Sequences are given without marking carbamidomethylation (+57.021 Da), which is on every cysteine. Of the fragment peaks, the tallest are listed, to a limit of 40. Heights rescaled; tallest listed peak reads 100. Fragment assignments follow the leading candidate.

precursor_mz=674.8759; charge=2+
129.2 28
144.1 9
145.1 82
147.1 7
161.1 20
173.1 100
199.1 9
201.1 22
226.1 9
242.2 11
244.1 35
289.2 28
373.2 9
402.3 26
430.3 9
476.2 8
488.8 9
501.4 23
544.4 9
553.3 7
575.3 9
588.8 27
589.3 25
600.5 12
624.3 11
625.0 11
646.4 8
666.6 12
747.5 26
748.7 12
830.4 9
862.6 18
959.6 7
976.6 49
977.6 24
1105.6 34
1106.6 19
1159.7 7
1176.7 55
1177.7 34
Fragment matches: y1 +K at 147.1 | y2 +K[+14.0157] at 289.2 | y3 +L at 402.3 | y4 +V at 501.4 | y5 +V at 600.5 | y6 +F at 747.5 | y7 +D at 862.6 | y8 +N at 976.6 | y8²⁺ at 488.8 | y9 +E at 1105.6 | y9²⁺ at 553.3 | y10 +A at 1176.7 | y10²⁺ at 588.8 | y11²⁺ +A at 624.3 | b2 +TA at 173.1 | b3 +A at 244.1 | b4 +E at 373.2 | y1-H2O at 129.2 | y8-NH3 at 959.6 | y9-H2O²⁺ at 544.4 | y10-NH3 at 1159.7 | b3-H2O at 226.1 | b8-H2O at 830.4 | a2 at 145.1 | y6 isotope at 748.7 | y8 isotope at 977.6 | y9 isotope at 1106.6 | y10 isotope at 1177.7
Possible sequences:
- TAAENDFVVLK[+14.0157]K 0.85
- none of these 0.15
Theoretical neutral mass: 1347.7398 Da
Precursor mass error: -1.9 ppm
Share of listed intensity explained: 82%
Cleavages seen: 11 of 11
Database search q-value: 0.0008
Species: Homo sapiens
Observed mass: 1347.737 Da

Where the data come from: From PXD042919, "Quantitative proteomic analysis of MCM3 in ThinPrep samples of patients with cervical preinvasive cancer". This sample is of Homo sapiens origin. Conditions of this sample: material: cervical cytology cells (ThinPrep liquid-based sample); method: Orbitrap Fusion, DDA. The proteins underwent trypsin digestion. Fragments were measured at unit resolution, so match them within 0.5 m/z.